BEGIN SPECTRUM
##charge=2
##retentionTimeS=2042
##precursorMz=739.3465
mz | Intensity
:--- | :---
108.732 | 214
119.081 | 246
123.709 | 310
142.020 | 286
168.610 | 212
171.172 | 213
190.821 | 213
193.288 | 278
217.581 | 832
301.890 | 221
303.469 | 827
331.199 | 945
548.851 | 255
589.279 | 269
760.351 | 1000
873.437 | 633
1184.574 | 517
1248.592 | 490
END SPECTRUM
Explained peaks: y3 +PSK = 331.199, y5 +EE = 589.279, y7 +GN = 760.351, y8 +L = 873.437, y11 +DM[Oxidation]L = 1248.592
Matches: {"TQDM[Oxidation]LLGNEEPSK": "90%"}
Formula: C60H100N16O25S | Matched intensity: 42% | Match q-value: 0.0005 | Protein: COP9 signalosome complex subunit 7 (CSN7, Q9V4S8) | Residues: 2-14 | Protein's organism: Drosophila melanogaster | Precursor neutral mass: 1476.678 Da

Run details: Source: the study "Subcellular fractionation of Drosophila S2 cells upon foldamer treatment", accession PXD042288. Sampled organism(s): Drosophila melanogaster. Conditions of this sample: material: cultured cells; medium: Schneider's Drosophila medium; time: 48 h. Cleavage enzyme: trypsin. Instrument = Q Exactive HF; fragmentation = HCD.